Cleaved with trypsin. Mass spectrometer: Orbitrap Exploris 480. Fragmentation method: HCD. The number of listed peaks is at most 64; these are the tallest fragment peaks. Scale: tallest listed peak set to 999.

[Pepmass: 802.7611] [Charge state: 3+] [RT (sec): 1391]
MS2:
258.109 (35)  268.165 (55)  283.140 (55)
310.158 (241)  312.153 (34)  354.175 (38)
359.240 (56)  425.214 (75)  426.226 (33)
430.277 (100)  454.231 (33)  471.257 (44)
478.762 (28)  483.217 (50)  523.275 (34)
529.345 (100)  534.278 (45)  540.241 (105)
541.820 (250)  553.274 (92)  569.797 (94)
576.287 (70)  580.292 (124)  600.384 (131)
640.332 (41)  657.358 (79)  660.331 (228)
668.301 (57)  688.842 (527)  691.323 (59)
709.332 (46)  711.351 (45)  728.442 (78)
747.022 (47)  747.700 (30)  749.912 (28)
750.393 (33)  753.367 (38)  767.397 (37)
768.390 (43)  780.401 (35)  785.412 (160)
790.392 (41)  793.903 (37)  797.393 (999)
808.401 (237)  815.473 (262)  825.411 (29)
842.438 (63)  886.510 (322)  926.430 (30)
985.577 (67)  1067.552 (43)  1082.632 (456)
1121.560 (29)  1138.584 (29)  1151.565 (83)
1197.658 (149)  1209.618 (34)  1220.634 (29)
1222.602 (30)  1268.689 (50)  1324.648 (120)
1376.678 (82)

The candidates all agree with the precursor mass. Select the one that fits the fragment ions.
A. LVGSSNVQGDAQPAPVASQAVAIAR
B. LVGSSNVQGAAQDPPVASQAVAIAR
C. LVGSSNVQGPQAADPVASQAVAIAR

LVGSSNVQGPQAADPVASQAVAIAR (C).

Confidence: 0.99
Peak labels: 258.109 is int. AAD | 268.165 is int. PVA | 283.140 is int. QGP | 312.153 is int. DPV | 354.175 is int. GPQA | 359.240 is y3+ | 430.277 is y4+ | 483.217 is int. PQAAD | 529.345 is y5+ | 541.820 is y11++ | 600.384 is y6+ | 640.332 is b7-NH3+ | 657.358 is b7+ | 728.442 is y7+ | 767.397 is b8-H2O+ | 768.390 is b8-NH3+ | 785.412 is b8+ | 815.473 is y8+ | 825.411 is b9-NH3+ | 842.438 is b9+ | 886.510 is y9+ | 985.577 is y10+ | 1067.552 is b11+ | 1082.632 is y11+ | 1121.560 is b12-NH3+ | 1138.584 is b12+ | 1197.658 is y12+ | 1209.618 is b13+ | 1268.689 is y13+ | 1324.648 is b14+